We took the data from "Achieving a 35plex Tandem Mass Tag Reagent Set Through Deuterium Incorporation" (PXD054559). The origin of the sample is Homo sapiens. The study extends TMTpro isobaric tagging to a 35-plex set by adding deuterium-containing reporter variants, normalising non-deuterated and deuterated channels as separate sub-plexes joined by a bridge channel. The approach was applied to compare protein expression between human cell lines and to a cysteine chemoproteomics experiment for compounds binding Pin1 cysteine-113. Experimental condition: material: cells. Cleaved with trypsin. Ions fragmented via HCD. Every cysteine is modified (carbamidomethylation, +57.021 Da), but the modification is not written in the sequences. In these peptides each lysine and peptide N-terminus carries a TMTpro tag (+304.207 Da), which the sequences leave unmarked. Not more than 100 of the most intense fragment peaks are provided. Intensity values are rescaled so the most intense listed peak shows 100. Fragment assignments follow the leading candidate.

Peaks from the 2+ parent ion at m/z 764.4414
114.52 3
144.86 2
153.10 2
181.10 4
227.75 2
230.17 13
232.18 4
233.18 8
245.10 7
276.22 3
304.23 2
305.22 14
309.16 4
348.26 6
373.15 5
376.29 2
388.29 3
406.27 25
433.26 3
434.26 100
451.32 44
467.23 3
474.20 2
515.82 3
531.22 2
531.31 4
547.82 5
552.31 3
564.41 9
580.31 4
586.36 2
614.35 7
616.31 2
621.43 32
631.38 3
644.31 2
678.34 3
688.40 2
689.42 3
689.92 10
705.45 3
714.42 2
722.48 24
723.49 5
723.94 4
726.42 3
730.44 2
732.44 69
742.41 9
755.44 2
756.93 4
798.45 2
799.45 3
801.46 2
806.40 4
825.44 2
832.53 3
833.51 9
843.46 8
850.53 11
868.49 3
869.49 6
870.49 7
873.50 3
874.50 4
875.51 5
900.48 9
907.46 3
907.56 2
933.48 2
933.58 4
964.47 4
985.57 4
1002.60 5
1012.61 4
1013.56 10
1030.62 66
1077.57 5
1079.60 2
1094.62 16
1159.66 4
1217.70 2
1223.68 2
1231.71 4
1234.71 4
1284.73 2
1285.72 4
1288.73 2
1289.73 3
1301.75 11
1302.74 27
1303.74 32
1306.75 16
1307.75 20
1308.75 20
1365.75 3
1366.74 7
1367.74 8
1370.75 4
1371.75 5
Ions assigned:
- y1, 451.32
- y2, 564.41
- y3, 621.43
- y4, 722.48
- y5, 850.53
- y7, 1094.62
- y7++, 547.82
- b1, 434.26
- b2, 531.31
- b3, 678.34
- b4, 806.40
- b5, 907.46
- b6, 964.47
- b7, 1077.57
- y4-NH3, 705.45
- y5-H2O, 832.53
- y5-NH3, 833.51
- y7-CH4SO, 1030.62
- y7-CH4SO++, 515.82
- b3-CH4SO, 614.35
- b4-CH4SO, 742.41
- b5-CH4SO, 843.46
- b6-CH4SO, 900.48
- b7-CH4SO, 1013.56
- a1, 406.27
- precursor-CH4SO++, 732.44
- precursor-H2O++, 755.44
- internal-PM[+15.9949]Q, 373.15
- internal-PM[+15.9949]QT, 474.20
- internal-PM[+15.9949]QTG, 531.22
- internal-PM[+15.9949]QTGI, 644.31
- cleaved tag, 305.22
Candidates, best first:
  EPM[+15.9949]QTGIK, 99%
Modified residues: oxidation on M3
Explained intensity: 58%
Bonds covered: 7 of 7
Source protein: ATP synthase F(1) complex subunit alpha, mitochondrial (ATP5F1A, P25705)
Organism: Homo sapiens